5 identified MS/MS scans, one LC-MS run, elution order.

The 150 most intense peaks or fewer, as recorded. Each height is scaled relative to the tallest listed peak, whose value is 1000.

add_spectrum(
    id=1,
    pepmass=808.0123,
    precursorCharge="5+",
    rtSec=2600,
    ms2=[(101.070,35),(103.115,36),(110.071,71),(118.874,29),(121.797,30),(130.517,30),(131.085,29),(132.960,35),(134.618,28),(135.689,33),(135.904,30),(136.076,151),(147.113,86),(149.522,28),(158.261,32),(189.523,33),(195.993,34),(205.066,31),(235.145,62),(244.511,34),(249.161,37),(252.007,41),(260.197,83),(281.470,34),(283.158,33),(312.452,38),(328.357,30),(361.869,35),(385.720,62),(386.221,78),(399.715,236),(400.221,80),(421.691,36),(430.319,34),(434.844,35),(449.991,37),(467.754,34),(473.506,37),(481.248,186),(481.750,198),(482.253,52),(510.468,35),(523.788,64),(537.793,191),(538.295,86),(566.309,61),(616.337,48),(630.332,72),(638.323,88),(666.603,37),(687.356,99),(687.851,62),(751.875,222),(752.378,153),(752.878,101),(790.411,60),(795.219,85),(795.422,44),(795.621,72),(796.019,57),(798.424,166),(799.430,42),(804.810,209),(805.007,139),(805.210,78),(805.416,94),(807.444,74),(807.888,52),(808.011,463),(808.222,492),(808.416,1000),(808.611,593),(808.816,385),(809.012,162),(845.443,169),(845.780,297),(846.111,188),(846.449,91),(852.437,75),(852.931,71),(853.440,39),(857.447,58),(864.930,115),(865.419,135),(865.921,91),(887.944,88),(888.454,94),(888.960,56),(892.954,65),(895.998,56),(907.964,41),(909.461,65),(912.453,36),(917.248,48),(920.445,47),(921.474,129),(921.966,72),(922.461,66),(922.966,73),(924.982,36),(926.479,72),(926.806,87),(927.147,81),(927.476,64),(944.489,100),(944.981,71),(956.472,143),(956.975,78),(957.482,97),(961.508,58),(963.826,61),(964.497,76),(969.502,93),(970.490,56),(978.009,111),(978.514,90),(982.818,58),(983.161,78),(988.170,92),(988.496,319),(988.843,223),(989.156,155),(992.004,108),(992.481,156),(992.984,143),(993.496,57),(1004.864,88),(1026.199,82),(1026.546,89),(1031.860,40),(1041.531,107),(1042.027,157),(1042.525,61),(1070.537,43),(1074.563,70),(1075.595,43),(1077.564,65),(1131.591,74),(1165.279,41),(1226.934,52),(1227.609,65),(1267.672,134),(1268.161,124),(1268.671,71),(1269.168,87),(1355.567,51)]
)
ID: YVERIHYIGQNEPELLVAHAYTRYM(ox)GDLSGGQVLK
Estimated probability: 90%
Other possibilities: none in contention
PTMs: oxidation on M25
Calculated mass: 4035.0313 Da
Labelled peaks: immonium Q at 101.070, immonium H at 110.071, immonium Y at 136.076, y1 at 147.113, a2 at 235.145, y2 at 260.197, b6²⁺ at 399.715, b6²⁺ M+1 at 400.221, b7²⁺ at 481.248, b7²⁺ M+1 at 481.750, b7²⁺ M+2 at 482.253, b8²⁺ at 537.793, b8²⁺ M+1 at 538.295, b9²⁺ at 566.309, b10²⁺ at 630.332, b11²⁺ at 687.356, b11²⁺ M+1 at 687.851, b12²⁺ at 751.875, b12²⁺ M+1 at 752.378, b12²⁺ M+2 at 752.878, prec-CH4SO⁵⁺ at 795.219, prec-CH4SO⁵⁺ M+1 at 795.422, prec-CH4SO⁵⁺ M+2 at 795.621, b6 at 798.424, b6 M+1 at 799.430, y23³⁺ at 845.443, y23³⁺ M+1 at 845.780, y23³⁺ M+2 at 846.111, y23³⁺ M+3 at 846.449, y15²⁺ at 852.437, b14²⁺ at 864.930, y16²⁺ at 887.944, b15-H2O²⁺ at 912.453, b15²⁺ at 921.474, y25³⁺ at 926.479, y25³⁺ M+1 at 926.806, y25³⁺ M+2 at 927.147, y25³⁺ M+3 at 927.476, y17²⁺ at 956.472, y17²⁺ M+1 at 956.975, y17²⁺ M+2 at 957.482, b7 at 961.508, b16-NH3²⁺ at 969.502, b16²⁺ at 978.009, b16²⁺ M+1 at 978.514, y27³⁺ at 988.170, y18²⁺ at 992.004, y19²⁺ at 1041.531, y19²⁺ M+1 at 1042.027, y19²⁺ M+2 at 1042.525, b8 at 1074.563, b9 at 1131.591, y23²⁺ at 1267.672

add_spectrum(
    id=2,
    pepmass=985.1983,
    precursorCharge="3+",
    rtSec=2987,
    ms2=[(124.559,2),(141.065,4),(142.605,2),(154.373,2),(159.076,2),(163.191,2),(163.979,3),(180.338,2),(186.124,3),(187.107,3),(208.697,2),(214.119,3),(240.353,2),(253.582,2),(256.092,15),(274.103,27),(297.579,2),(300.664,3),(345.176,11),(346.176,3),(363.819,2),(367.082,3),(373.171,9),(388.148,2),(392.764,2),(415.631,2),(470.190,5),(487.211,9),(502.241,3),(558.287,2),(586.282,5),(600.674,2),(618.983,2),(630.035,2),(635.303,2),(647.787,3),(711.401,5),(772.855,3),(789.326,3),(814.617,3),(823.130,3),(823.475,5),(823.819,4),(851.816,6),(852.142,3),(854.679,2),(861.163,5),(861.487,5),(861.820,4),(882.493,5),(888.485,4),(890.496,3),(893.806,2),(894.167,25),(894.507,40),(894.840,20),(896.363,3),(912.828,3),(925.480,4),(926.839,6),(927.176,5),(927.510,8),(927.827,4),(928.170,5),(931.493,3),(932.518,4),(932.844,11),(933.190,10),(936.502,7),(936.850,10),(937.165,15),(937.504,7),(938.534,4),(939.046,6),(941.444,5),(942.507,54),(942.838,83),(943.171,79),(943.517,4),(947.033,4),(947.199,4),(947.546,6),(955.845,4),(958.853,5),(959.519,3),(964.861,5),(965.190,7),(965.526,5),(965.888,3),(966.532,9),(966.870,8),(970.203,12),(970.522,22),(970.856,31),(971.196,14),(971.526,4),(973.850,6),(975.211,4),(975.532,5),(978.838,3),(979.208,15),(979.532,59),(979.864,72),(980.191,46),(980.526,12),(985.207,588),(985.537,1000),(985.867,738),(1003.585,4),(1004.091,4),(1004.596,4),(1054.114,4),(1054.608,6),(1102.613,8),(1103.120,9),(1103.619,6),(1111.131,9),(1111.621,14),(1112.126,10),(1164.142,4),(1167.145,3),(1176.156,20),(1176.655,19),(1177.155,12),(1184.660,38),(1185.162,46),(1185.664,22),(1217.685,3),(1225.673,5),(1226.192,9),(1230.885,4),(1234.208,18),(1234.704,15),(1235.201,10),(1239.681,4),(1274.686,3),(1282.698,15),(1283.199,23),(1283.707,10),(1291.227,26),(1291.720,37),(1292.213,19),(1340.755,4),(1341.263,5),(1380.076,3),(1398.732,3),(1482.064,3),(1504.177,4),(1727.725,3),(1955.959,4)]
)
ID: GTDVNVFNTILTTRSYPQLRRVFQK
Estimated probability: 90%
Other possibilities: none in contention
PTMs: none
Calculated mass: 2952.5934 Da
Labelled peaks: b2-H2O at 141.065, b2 at 159.076, internal VN-CO at 186.124, internal VN at 214.119, b3-H2O at 256.092, b3 at 274.103, a4 at 345.176, a4 M+1 at 346.176, b4 at 373.171, b5-NH3 at 470.190, b5 at 487.211, a6 at 558.287, b6 at 586.282, y11²⁺ at 711.401, y14²⁺ at 890.496, y22³⁺ at 894.167, y22³⁺ M+1 at 894.507, y22³⁺ M+2 at 894.840, b17-H2O²⁺ at 931.493, y23³⁺ at 932.518, y15-NH3²⁺ at 938.534, y15²⁺ at 947.033, prec-H2O³⁺ at 979.208, prec-NH3³⁺ at 979.532, prec-NH3³⁺ M+1 at 979.864, prec-NH3³⁺ M+2 at 980.191, prec-NH3³⁺ M+3 at 980.526, prec³⁺ at 985.207, prec³⁺ M+1 at 985.537, prec³⁺ M+2 at 985.867, y16²⁺ at 1003.585, y16²⁺ M+1 at 1004.091, y16²⁺ M+2 at 1004.596, y17²⁺ at 1054.114, y17²⁺ M+1 at 1054.608, y18-NH3²⁺ at 1102.613, y18-NH3²⁺ M+1 at 1103.120, y18-NH3²⁺ M+2 at 1103.619, y18²⁺ at 1111.131, y19-NH3²⁺ at 1176.156, y19-NH3²⁺ M+1 at 1176.655, y19-NH3²⁺ M+2 at 1177.155, y19²⁺ at 1184.660, y19²⁺ M+1 at 1185.162, y19²⁺ M+2 at 1185.664, y20-NH3²⁺ at 1225.673, y20²⁺ at 1234.208, y20²⁺ M+1 at 1234.704, y20²⁺ M+2 at 1235.201, y21-NH3²⁺ at 1282.698, y21-NH3²⁺ M+1 at 1283.199, y21-NH3²⁺ M+2 at 1283.707, y21²⁺ at 1291.227, y21²⁺ M+1 at 1291.720, y21²⁺ M+2 at 1292.213, y22²⁺ at 1340.755, y22²⁺ M+1 at 1341.263

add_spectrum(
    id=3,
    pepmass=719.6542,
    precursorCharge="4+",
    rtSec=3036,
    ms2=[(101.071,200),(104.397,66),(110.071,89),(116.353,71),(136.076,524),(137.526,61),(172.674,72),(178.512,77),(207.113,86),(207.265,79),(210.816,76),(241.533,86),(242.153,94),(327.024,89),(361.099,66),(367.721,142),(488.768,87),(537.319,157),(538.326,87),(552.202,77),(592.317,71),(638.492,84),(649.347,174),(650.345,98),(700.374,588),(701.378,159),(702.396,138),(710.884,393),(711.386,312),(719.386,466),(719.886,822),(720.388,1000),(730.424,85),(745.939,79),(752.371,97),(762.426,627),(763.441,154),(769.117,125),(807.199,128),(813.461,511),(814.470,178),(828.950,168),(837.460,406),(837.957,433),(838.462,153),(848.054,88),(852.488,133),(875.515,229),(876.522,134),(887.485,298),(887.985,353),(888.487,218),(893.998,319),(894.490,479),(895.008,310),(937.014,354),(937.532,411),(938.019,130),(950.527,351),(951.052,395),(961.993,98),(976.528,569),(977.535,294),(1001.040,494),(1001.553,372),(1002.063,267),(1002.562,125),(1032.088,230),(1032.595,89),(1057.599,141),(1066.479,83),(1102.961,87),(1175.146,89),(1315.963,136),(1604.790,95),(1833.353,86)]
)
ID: AAAHLQGLIQVASREQLLYLYARYK
Estimated probability: 99%
Other possibilities: none in contention
PTMs: none
Calculated mass: 2874.5868 Da
Labelled peaks: immonium Q at 101.071, immonium H at 110.071, immonium Y at 136.076, y7²⁺ at 488.768, y4 at 537.319, y4 M+1 at 538.326, b6 at 592.317, b7 at 649.347, b7 M+1 at 650.345, y5 at 700.374, y5 M+1 at 701.378, b8 at 762.426, y6 at 813.461, y6 M+1 at 814.470, b16-NH3²⁺ at 828.950, b16²⁺ at 837.460, b16²⁺ M+1 at 837.957, b16²⁺ M+2 at 838.462, b9 at 875.515, b9 M+1 at 876.522, y14²⁺ at 887.485, y14²⁺ M+1 at 887.985, y14²⁺ M+2 at 888.487, b17²⁺ at 893.998, y15²⁺ at 937.014, b18²⁺ at 950.527, y7 at 976.528, y7 M+1 at 977.535, y16²⁺ at 1001.040, b19²⁺ at 1032.088, b19²⁺ M+1 at 1032.595, y17²⁺ at 1057.599

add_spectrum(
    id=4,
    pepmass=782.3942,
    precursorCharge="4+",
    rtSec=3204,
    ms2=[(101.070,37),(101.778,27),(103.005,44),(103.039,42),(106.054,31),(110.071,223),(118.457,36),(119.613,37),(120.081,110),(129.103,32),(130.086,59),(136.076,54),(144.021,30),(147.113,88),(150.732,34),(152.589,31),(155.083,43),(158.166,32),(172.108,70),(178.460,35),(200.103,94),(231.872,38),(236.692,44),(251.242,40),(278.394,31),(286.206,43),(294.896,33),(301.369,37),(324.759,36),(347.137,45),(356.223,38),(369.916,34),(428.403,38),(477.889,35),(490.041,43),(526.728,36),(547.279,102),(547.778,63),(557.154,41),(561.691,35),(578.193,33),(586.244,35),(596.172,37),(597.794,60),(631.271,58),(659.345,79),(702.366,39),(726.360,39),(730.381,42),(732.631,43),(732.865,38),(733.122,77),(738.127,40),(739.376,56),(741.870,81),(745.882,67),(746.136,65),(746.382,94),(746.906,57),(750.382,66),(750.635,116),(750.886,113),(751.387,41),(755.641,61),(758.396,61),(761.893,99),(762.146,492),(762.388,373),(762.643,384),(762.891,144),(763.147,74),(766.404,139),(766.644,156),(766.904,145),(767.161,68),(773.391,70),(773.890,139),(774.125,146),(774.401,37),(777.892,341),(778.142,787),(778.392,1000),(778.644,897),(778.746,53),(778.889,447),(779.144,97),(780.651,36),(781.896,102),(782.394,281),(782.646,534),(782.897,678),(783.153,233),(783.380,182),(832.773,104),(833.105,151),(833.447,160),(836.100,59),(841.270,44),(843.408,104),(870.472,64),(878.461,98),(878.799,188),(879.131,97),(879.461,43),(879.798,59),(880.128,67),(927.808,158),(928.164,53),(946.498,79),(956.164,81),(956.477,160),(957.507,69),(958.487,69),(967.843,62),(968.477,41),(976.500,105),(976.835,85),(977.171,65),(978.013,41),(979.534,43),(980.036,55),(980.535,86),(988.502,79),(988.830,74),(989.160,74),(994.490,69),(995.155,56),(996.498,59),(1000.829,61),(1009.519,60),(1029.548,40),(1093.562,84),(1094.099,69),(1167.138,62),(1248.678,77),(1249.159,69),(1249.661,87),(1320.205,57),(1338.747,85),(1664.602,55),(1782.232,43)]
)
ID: QAM(ox)FHYFQVPDRLGILTHLYRDFDK
Estimated probability: 90%
Other possibilities: none in contention
PTMs: oxidation on M3
Calculated mass: 3125.5545 Da
Labelled peaks: a1 at 101.070, immonium H at 110.071, immonium F at 120.081, y1-H2O at 129.103, y1-NH3 at 130.086, immonium Y at 136.076, y1 at 147.113, a2 at 172.108, b2 at 200.103, b3 at 347.137, b8-NH3²⁺ at 526.728, y8²⁺ at 547.279, y8²⁺ M+1 at 547.778, y9²⁺ at 597.794, b5 at 631.271, y11-NH3²⁺ at 702.366, y12-H2O²⁺ at 730.381, y24⁴⁺ at 750.382, y24⁴⁺ M+1 at 750.635, y24⁴⁺ M+2 at 750.886, prec-H2O⁴⁺ at 777.892, prec-NH3⁴⁺ at 778.142, prec-NH3⁴⁺ M+1 at 778.392, prec-NH3⁴⁺ M+2 at 778.644, prec-NH3⁴⁺ M+3 at 778.889, prec⁴⁺ at 782.394, prec⁴⁺ M+1 at 782.646, prec⁴⁺ M+2 at 782.897, prec⁴⁺ M+3 at 783.153, y20³⁺ at 832.773, y20³⁺ M+1 at 833.105, y6 at 843.408, y21³⁺ at 878.461, y21³⁺ M+1 at 878.799, y21³⁺ M+2 at 879.131, y21³⁺ M+3 at 879.461, y7 at 956.477, b16-NH3²⁺ at 958.487, y23³⁺ at 976.500, y23³⁺ M+1 at 976.835, y23³⁺ M+2 at 977.171, y17²⁺ at 1029.548, y8 at 1093.562, y19²⁺ at 1167.138, y20²⁺ at 1248.678

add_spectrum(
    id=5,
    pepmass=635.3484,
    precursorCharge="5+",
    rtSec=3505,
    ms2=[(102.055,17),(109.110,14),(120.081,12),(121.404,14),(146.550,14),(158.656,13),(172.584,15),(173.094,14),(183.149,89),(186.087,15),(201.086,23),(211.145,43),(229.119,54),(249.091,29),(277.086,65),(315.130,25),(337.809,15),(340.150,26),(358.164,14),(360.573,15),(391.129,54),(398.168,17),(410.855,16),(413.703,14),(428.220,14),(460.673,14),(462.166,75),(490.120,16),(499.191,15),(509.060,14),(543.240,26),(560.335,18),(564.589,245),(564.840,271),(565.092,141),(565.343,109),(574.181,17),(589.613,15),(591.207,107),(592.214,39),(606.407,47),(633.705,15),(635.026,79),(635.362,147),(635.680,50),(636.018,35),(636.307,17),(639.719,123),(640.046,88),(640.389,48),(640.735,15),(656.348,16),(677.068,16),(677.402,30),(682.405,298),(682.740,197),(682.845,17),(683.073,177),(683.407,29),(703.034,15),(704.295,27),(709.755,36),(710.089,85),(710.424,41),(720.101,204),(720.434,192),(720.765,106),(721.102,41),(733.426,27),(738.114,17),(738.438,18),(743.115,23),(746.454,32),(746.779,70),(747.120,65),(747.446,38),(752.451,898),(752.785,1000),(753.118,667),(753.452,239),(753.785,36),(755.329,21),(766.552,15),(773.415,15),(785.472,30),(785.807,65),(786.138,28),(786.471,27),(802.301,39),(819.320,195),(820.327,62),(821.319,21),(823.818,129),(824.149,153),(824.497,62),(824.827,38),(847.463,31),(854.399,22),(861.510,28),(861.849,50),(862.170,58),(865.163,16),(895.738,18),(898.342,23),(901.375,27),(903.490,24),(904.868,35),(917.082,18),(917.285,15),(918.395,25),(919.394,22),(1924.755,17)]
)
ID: M(ox)ENAELDVPIQSVFTRDLASIARLRIAK
Estimated probability: 90%
Other possibilities: none in contention
PTMs: oxidation on M1
Calculated mass: 3171.7074 Da
Labelled peaks: immonium E at 102.055, immonium F at 120.081, internal PI-CO at 183.149, internal NA at 186.087, internal AE at 201.086, internal PI at 211.145, internal LD at 229.119, a2 at 249.091, b2 at 277.086, internal ENA at 315.130, internal ELD-H2O at 340.150, internal ELD at 358.164, b3 at 391.129, b4-CH4SO at 398.168, b4 at 462.166, b5-NH3 at 574.181, b5 at 591.207, b5 M+1 at 592.214, y11²⁺ at 606.407, y17³⁺ at 639.719, y18³⁺ at 682.405, y18³⁺ M+1 at 682.740, y18³⁺ M+2 at 683.073, y18³⁺ M+3 at 683.407, b6 at 704.295, y19³⁺ at 720.101, y19³⁺ M+1 at 720.434, y19³⁺ M+2 at 720.765, y19³⁺ M+3 at 721.102, y20³⁺ at 752.451, y20³⁺ M+1 at 752.785, y20³⁺ M+2 at 753.118, y20³⁺ M+3 at 753.452, y21³⁺ at 785.472, y21³⁺ M+1 at 785.807, y21³⁺ M+2 at 786.138, y21³⁺ M+3 at 786.471, b7-NH3 at 802.301, b7 at 819.320, b7 M+1 at 820.327, y22³⁺ at 823.818, y22³⁺ M+1 at 824.149, y23³⁺ at 861.510, y23³⁺ M+1 at 861.849, b8 at 918.395, b8 M+1 at 919.394

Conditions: Sample species: Homo sapiens. The digest was prepared with trypsin. The spectra were recorded with HCD fragmentation.